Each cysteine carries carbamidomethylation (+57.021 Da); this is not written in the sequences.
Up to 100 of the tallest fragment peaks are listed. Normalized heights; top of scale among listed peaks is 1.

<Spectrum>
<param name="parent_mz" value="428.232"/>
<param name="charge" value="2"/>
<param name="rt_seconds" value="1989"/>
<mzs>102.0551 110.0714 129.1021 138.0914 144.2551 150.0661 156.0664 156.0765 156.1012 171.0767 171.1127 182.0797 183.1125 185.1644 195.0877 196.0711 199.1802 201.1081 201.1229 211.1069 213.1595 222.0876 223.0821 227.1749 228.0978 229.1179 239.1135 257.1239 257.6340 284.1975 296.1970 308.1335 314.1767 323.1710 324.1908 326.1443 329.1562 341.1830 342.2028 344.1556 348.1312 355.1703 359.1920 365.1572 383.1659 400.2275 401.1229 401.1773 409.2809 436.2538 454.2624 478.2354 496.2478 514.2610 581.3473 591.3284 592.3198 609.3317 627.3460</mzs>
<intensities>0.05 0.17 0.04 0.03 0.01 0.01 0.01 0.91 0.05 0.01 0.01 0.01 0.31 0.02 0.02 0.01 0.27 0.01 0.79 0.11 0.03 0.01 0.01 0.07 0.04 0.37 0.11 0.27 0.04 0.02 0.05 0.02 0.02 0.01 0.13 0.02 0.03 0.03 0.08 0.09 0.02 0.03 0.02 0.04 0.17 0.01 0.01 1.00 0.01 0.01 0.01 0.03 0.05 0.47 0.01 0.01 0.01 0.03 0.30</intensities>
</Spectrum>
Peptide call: EVLIGSTH - 75%; else EVIIGSTH - 25%
Annotation (top candidate):
y1	156.0765
y2	257.1239
y3	344.1556
y4	401.1773
y5	514.2610
y5^2+	257.6340
y6	627.3460
y6^2+	314.1767
b2	229.1179
b3	342.2028
y2-H2O	239.1135
y3-H2O	326.1443
y4-H2O	383.1659
y5-H2O	496.2478
y6-H2O	609.3317
b2-H2O	211.1069
b3-H2O	324.1908
a1	102.0551
a2	201.1229
int. IG	171.1127
int. VL-CO	185.1644
int. LI-CO	199.1802
int. VL	213.1595
int. LI	227.1749
int. LIG	284.1975
int. IGST	359.1920
H immonium	110.0714

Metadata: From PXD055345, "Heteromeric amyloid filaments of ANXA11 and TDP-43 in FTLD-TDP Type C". Sample species: Homo sapiens. Sample details: material: prefrontal cortex, sarkosyl-insoluble filament extract; clinical group: FTLD-TDP type C; extract: sarkosyl-insoluble, chymotrypsin digest; fraction: 1. Proteins were digested with chymotrypsin. Instrument: Q Exactive Plus; fragmentation: HCD.